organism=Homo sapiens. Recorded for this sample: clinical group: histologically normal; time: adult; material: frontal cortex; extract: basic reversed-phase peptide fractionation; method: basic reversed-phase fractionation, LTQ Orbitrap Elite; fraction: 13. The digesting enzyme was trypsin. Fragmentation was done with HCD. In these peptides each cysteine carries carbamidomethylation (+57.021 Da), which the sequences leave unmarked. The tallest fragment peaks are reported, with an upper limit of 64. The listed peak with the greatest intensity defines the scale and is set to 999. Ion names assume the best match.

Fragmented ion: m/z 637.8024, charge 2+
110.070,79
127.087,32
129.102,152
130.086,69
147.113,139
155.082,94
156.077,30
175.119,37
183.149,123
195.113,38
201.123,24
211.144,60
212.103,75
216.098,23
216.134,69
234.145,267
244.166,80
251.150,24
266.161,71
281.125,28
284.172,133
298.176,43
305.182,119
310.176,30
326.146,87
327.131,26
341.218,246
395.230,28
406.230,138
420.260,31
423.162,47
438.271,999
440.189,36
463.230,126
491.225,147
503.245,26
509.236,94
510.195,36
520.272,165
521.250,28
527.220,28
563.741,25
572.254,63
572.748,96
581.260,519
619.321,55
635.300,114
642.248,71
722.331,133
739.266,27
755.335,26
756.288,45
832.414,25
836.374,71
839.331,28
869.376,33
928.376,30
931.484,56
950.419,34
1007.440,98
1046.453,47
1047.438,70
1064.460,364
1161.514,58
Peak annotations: 127.087 internal PG-CO, 129.102 y1-H2O, 130.086 y1-NH3, 147.113 y1, 155.082 internal PG, 183.149 a2, 211.144 b2, 212.103 internal PGG, 216.098 internal NT, 216.134 y2-H2O, 234.145 y2, 305.182 y3, 326.146 internal PGGN, 406.230 y4, 440.189 internal PGGNN, 503.245 y5-NH3, 520.272 y5, 527.220 internal PGGNNS, 572.254 y12-H2O++, 572.748 y12-NH3++, 581.260 y12++, 635.300 y6, 722.331 y7, 755.335 b8, 836.374 y8, 869.376 b9, 950.419 y9, 1007.440 y10, 1046.453 y11-H2O, 1047.438 y11-NH3, 1064.460 y11, 1161.514 y12
Peptide: LPGGNNSN[Deamidated]NTASK, 90%; LPGGNNSNN[Deamidated]TASK, 10%
Modified residues: deamidation on N8 | Formula: C50H83N17O22 | Theoretical neutral mass: 1273.5899 Da | Mass error: +0.3 ppm | Bonds covered: 12 of 12 | Source protein: Catenin delta-2 (CTNND2, Q9UQB3) | Residues: 941-953